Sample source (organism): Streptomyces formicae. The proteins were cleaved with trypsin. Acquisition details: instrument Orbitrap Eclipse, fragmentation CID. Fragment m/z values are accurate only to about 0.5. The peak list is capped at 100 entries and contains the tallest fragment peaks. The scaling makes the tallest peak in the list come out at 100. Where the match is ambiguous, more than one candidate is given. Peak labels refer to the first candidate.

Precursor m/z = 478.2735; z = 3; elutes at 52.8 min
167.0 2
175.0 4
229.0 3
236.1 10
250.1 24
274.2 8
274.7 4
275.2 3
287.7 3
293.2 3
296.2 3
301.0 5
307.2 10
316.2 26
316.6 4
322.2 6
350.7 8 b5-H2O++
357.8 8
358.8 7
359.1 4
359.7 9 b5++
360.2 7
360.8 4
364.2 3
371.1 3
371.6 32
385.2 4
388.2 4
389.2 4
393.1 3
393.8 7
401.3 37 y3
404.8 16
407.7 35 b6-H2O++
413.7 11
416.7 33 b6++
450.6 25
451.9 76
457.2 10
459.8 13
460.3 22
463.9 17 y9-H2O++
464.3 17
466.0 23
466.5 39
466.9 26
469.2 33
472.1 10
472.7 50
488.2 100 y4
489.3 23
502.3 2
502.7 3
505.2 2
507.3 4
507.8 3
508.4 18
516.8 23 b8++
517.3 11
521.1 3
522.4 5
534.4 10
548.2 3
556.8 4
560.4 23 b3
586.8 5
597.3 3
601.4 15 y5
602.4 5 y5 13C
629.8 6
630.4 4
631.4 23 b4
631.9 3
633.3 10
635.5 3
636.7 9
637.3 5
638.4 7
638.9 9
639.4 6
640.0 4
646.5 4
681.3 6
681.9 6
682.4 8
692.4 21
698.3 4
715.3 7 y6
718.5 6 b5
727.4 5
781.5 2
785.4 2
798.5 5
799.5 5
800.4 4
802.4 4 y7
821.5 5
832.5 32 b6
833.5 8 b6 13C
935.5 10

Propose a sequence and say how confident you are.
[TMTpro]-AIAASNISPER
Match confidence: near certain

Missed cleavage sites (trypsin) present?
It has none.

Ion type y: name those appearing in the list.
y3, y4, y5, y6 and y7.